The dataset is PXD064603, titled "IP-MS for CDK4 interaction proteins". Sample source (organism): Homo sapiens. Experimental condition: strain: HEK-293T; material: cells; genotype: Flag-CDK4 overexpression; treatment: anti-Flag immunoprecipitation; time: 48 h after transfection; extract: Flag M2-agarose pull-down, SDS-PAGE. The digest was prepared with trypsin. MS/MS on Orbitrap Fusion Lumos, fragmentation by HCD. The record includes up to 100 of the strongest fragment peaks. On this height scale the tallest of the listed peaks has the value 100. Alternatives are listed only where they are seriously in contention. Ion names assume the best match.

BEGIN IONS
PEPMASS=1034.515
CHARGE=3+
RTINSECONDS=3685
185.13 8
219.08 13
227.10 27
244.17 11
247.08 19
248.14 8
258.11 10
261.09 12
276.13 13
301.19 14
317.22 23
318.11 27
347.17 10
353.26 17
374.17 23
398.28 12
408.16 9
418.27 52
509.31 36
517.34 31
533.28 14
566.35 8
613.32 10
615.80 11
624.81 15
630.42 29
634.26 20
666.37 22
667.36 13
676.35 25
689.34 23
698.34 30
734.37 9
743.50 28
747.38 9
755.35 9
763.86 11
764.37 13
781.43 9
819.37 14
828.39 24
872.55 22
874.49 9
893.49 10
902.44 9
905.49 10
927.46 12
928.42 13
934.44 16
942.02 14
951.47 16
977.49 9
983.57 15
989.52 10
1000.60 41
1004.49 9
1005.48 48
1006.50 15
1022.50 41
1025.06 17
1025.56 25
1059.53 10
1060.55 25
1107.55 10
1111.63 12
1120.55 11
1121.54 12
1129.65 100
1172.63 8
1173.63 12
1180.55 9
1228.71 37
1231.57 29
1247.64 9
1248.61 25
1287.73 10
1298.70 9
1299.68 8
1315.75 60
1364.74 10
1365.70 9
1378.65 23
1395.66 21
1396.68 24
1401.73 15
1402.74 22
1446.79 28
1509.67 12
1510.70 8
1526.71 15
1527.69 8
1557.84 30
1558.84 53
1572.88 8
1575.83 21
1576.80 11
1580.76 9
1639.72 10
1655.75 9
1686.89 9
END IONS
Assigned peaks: internal-MS (219.08); internal-PE (227.10); a2 (248.14); internal-AE[Carbamidomethyl] (258.11); internal-ME (261.09); b2 (276.13); y3 (317.22); b3 (347.17); internal-PEF (374.17); internal-EFM (408.16); y4 (418.27); y5 (517.34); b11-H2O++ (615.80); b11++ (624.81); y6 (630.42); internal-PEFME (634.26); b6-H2O (676.35); b12-H2O++ (689.34); b12++ (698.34); y7 (743.50); b7-H2O (747.38); b13-NH3++ (755.35); b13++ (763.86); b13++ isotope (764.37); b14-H2O++ (819.37); b14++ (828.39); y8 (872.55); b16-H2O++ (928.42); b8-NH3 (934.44); b8 (951.47); y9-NH3 (983.57); y9 (1000.60); b9-H2O (1004.49); b9-NH3 (1005.48); b9 (1022.50); y10-H2O (1111.63); y10 (1129.65); y11 (1228.71); b11-NH3 (1231.57); b11 (1248.61); y12-NH3 (1298.70); y12 (1315.75); b12-NH3 (1378.65); b12 (1395.66); y13 (1446.79); b13-NH3 (1509.67); b13 (1526.71); y14-H2O (1557.84); y14-H2O isotope (1558.84); y14 (1575.83); b14 (1655.75)
Suggested sequence: QFAPIHAE[Carbamidomethyl]APEFMEMSVEQEILVTGIK 40%; alternatively QFAPIH[Carbamidomethyl]AEAPEFMEMSVEQEILVTGIK 35%
The fragments leave the site open.